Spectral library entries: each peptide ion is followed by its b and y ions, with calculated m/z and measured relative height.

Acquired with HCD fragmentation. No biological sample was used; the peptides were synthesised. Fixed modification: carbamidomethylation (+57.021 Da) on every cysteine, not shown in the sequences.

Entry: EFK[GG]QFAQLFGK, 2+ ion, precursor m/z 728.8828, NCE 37
[147.113, 33] y1
[204.134, 98] y2
[351.203, 100] y3
[464.287, 36] y4
[519.256, 37] b3
[592.345, 15] y5
[663.382, 37] y6
[810.451, 53] y7
[938.509, 44] y8
[1180.647, 15] y9

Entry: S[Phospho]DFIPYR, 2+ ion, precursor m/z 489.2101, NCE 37
[175.119, 45] y1
[283.033, 3] b2
[338.182, 9] y2
[430.101, 7] b3
[435.235, 100] y3
[548.319, 45] y4
[695.388, 11] y5
[810.414, 3] y6

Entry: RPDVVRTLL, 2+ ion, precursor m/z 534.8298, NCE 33
[132.102, 11] y1
[245.186, 7] y2
[254.161, 32] b2
[362.217, 28] b6²⁺
[369.188, 72] b3
[412.741, 18] b7²⁺
[456.779, 19] y8²⁺
[468.257, 11] b4
[469.283, 35] b8²⁺
[502.335, 3] y4
[567.325, 19] b5
[601.403, 9] y5
[700.472, 100] y6
[815.499, 44] y7
[912.551, 95] y8

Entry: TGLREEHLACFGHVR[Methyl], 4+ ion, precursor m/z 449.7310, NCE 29
[159.076, 8] b2
[189.135, 76] y1
[213.135, 54] y3²⁺
[288.203, 59] y2
[343.677, 8] b6²⁺
[370.859, 36] y9³⁺
[395.195, 69] y6²⁺
[412.206, 100] b7²⁺
[425.262, 69] y3
[430.713, 81] y7²⁺
[468.749, 27] b8²⁺
[482.283, 93] y4
[487.255, 46] y8²⁺
[503.574, 11] b13³⁺
[504.267, 44] b9²⁺
[546.616, 27] y13³⁺
[557.304, 14] b5
[565.623, 56] y14³⁺
[584.282, 36] b10²⁺
[629.352, 60] y5
[686.347, 77] b6
[789.382, 34] y6
[823.406, 34] b7
[860.420, 16] y7

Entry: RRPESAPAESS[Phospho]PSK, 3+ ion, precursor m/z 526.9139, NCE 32
[147.113, 27] y1
[234.145, 12] y2
[270.156, 8] b4²⁺
[313.672, 6] b5²⁺
[331.198, 55] y3
[349.191, 17] b6²⁺
[397.717, 4] b7²⁺
[433.236, 23] b8²⁺
[441.684, 6] y8²⁺
[497.757, 100] b9²⁺
[539.305, 3] b4
[541.273, 13] b10²⁺
[585.228, 3] y5
[697.374, 7] b6
[882.360, 6] y8

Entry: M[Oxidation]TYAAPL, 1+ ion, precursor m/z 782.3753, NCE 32
[229.155, 66] y2
[249.090, 100] b2
[300.192, 12] y3
[412.154, 77] b3
[483.191, 77] b4
[554.228, 21] b5

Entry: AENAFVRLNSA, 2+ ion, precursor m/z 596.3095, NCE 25
[177.087, 28] y2
[201.087, 66] b2
[291.130, 8] y3
[315.130, 53] b3
[386.167, 45] b4
[394.706, 2] b7²⁺
[403.730, 2] y7²⁺
[404.214, 5] y4
[439.248, 2] y8²⁺
[451.248, 1] b8²⁺
[496.270, 16] y9²⁺
[508.270, 8] b9²⁺
[533.235, 15] b5
[551.786, 16] b10²⁺
[560.315, 54] y5
[560.791, 4] y10²⁺
[632.304, 6] b6
[659.383, 72] y6
[788.405, 14] b7
[806.452, 100] y7
[877.489, 35] y8
[901.489, 13] b8
[991.532, 55] y9
[1015.532, 16] b9
[1102.564, 2] b10

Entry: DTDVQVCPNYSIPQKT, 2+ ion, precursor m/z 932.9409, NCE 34
[217.082, 13] b2
[248.160, 34] y2
[332.109, 63] b3
[376.219, 3] y3
[431.177, 22] b4
[473.272, 100] y4
[559.236, 12] b5
[586.356, 7] y5
[658.304, 11] b6
[673.388, 5] y6
[818.335, 4] b7
[836.451, 2] y7
[1047.547, 15] y9
[1207.578, 11] y10
[1306.646, 5] y11

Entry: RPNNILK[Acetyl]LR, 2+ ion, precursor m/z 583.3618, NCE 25
[175.119, 87] y1
[439.764, 43] b7²⁺
[458.309, 9] y3
[496.306, 29] b8²⁺
[505.311, 12] y8²⁺
[595.331, 15] b5
[708.415, 38] b6
[878.521, 40] b7
[991.605, 71] b8
[1009.615, 100] y8

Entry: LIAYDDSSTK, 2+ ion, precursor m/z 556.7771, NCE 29
[227.175, 26] b2
[248.160, 1] y2
[298.213, 6] b3
[422.225, 5] y4
[537.251, 5] y5
[652.278, 10] y6
[815.342, 21] y7
[886.379, 100] y8
[999.463, 7] y9

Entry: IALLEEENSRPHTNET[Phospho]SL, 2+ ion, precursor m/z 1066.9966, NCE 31
[185.128, 64] b2
[298.213, 93] b3
[411.297, 8] b4
[540.339, 11] b5
[745.884, 9] b13²⁺
[798.424, 10] b7
[802.905, 26] b14²⁺
[867.426, 57] b15²⁺
[918.394, 7] y15²⁺
[978.393, 25] y8
[1010.455, 13] y17²⁺
[1155.600, 100] b10
[1335.569, 9] y11
[1389.712, 35] b12
[1490.760, 14] b13